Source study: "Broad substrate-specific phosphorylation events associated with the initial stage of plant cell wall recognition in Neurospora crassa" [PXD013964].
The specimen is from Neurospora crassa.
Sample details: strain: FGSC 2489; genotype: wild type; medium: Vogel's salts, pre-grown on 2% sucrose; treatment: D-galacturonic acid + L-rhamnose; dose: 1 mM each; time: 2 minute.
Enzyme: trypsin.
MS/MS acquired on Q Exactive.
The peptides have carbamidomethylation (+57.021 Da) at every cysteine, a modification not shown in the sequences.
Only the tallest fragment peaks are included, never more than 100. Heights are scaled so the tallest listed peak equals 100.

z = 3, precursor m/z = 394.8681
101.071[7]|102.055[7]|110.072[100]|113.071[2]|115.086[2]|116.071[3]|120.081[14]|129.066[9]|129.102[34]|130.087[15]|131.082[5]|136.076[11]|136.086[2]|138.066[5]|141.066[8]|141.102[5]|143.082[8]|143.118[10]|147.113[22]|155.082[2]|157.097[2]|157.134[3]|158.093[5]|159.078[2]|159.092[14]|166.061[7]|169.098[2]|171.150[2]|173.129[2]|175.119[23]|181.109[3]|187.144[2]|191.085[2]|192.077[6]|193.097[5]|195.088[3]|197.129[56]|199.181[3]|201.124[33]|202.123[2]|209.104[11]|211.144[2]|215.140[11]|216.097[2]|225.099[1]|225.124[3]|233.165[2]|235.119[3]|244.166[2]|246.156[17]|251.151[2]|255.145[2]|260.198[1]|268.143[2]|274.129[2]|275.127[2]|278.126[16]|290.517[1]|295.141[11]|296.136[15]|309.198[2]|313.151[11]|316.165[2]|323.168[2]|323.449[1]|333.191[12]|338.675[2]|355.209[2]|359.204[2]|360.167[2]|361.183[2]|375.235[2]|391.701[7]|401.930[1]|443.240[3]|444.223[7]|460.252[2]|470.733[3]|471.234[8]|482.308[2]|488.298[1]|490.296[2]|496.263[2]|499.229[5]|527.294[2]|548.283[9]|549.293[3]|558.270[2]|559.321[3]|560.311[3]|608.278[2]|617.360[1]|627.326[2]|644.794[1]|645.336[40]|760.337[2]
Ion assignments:
imm(Q)	101.071
a1	102.055
imm(H)	110.072
y1-18	129.102
y1-17	130.087
y1	147.113
imm(W)	159.092
a2	215.140
b2-18	225.124
internal SAH-18	278.126
internal PSQ-18	295.141
internal SAH	296.136
internal PSQ	313.151
y2-17	316.165
y5(2+)	323.168
y2	333.191
y6(2+)	391.701
y3-18	443.240
y3-17	444.223
y8(2+)	470.733
internal PSQW	499.229
y4	548.283
y5-18	627.326
y5	645.336
Call: ELSAHPSQWK
Reliability: very strong, 99%
Alternative assignments: none in contention
Modified residues: none
Molecular formula: C53H79N15O16
Mass error: -0.4 ppm
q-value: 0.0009
Source protein: NAD dependent epimerase/dehydratase (NCU00884, Q7SFE7)
Protein's organism: Neurospora crassa
Residues whose order the peaks leave open: E1-L2, S3-A4, S7-Q8